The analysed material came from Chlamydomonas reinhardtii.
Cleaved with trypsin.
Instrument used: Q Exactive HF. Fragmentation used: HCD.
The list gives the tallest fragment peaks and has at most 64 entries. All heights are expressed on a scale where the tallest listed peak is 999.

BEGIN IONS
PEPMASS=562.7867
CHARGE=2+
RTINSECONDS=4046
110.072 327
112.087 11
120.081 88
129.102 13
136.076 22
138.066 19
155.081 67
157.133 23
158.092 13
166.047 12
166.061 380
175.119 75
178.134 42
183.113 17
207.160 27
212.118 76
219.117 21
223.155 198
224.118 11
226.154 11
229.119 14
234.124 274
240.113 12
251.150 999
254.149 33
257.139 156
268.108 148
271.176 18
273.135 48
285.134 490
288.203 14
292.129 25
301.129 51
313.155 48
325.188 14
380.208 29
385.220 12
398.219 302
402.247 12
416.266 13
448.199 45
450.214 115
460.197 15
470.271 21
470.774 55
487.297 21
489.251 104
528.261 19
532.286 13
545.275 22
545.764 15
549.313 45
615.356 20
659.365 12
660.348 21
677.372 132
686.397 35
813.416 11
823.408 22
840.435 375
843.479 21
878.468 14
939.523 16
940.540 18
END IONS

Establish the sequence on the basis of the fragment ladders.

The uncharged mass of the precursor at m/z 562.7867 (2+) is 1123.559 Da.

y-ion ladder, read starting at the C-terminus, from H2O plus a proton (19.018):
y1 175.119: +156.101 = R
y2 288.203: +113.084 = L/I
y3 402.247: +114.044 = N
y4 549.313: +147.066 = F
y5 677.372: +128.059 = Q
y6 840.435: +163.063 = Y
What is left from the last y ion to MH+: 284.13 = possibly F + H (order not shown)

We read the b series from the N-terminus, starting from a proton (1.007):
b2 285.134: +284.127 = possibly F + H (order not shown)
b3 448.199: +163.065 = Y

Reading, N- to C-terminus: [284.127]YQFNLR (unresolved stretches are given as masses). Any L could be I.

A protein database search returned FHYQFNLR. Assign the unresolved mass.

284.127 = FH (calculated 284.127)
The whole peptide comes to 1123.556 Da, against 1123.559 measured.

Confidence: 0.99
Assigned peaks: 110.072 = immonium H, 112.087 = immonium R-17, 120.081 = immonium F, 136.076 = immonium Y, 158.092 = y1-17, 175.119 = y1, 257.139 = a2, 271.176 = y2-17, 285.134 = b2, 288.203 = y2, 385.220 = y3-17, 402.247 = y3, 448.199 = b3, 489.251 = y7^2, 532.286 = y4-17, 549.313 = y4, 660.348 = y5-17, 677.372 = y5, 823.408 = y6-17, 840.435 = y6